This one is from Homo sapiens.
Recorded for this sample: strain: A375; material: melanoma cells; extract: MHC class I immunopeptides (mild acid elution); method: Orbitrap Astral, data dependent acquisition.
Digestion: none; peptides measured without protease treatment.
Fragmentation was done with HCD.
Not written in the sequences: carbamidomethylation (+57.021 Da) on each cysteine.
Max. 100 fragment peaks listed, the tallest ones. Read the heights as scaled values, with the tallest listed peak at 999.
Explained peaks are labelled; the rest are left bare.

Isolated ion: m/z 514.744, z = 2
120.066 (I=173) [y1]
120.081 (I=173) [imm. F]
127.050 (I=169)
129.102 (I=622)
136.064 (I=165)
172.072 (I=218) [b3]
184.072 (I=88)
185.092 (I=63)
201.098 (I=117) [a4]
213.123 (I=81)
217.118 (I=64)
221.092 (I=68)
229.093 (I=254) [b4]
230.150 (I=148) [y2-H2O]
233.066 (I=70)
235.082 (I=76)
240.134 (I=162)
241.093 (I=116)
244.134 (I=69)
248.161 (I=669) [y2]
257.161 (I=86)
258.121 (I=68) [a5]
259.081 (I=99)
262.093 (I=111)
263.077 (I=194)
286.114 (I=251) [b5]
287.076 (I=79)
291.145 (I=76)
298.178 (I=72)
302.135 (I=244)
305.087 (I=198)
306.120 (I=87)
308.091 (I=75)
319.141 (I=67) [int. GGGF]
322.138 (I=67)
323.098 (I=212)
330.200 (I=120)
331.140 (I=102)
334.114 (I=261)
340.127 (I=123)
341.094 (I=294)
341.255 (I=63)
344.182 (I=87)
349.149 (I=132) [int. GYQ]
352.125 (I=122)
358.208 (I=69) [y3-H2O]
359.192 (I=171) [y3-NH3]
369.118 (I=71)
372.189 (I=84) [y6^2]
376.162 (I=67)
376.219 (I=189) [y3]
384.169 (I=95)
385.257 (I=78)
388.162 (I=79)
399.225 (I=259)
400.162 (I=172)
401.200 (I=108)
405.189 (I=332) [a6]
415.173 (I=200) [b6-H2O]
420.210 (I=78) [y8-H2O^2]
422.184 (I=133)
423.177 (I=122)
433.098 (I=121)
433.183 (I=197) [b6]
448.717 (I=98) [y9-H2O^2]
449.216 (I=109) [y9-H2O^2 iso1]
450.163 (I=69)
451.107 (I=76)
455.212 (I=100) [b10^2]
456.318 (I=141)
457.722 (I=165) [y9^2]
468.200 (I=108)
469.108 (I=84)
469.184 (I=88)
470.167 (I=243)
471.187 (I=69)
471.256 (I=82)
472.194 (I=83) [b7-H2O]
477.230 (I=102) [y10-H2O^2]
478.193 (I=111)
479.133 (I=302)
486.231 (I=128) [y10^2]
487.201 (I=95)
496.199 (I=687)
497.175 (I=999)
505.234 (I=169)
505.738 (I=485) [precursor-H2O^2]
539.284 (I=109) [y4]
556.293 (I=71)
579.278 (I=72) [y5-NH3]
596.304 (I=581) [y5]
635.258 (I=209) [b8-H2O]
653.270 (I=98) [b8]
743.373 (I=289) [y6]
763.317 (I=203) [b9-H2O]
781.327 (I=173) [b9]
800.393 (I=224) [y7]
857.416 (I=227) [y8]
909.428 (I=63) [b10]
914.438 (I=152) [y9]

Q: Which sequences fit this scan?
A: GGGGGFGYQKT [very strong, 99%]

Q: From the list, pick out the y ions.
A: y1, y2, y3, y4, y5, y6, y7, y8, y9 and y10.

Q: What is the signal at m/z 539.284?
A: The peak at m/z 539.284 is assigned to y4, which represents the last 4 residues (YQKT), charge 1+.

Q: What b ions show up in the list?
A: b3, b4, b5, b6, b8, b9 and b10.

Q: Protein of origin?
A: ATP-dependent RNA helicase DDX18 (DDX18, Q9NVP1), residues 636 to 646.